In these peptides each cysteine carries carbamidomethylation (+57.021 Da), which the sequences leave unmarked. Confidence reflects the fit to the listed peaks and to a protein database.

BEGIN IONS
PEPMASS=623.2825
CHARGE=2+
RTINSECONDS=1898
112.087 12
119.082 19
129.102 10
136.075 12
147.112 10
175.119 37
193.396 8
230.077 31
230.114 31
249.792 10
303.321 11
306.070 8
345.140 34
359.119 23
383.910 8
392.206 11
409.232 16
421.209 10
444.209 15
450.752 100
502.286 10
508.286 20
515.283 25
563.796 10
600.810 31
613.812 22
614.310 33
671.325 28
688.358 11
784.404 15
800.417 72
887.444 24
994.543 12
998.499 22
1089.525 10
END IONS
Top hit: NDESPSTPSSPK (confidence 90%)
Calculated monoisotopic mass: 1244.5521 Da | Error: -1.3 ppm | Cleavages seen: 5 of 11 | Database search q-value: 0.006 | Observed mass: 1244.550 Da | Order not shown by the fragments: N1-D2, P5-T7, P8-P11
Interpreted peaks:
800.417,y8
230.077,b2
515.283,y5
887.444,y9
359.119,b3
129.102,y1-H2O
147.112,y1

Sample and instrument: The digestion used trypsin. Fragmentation type: HCD.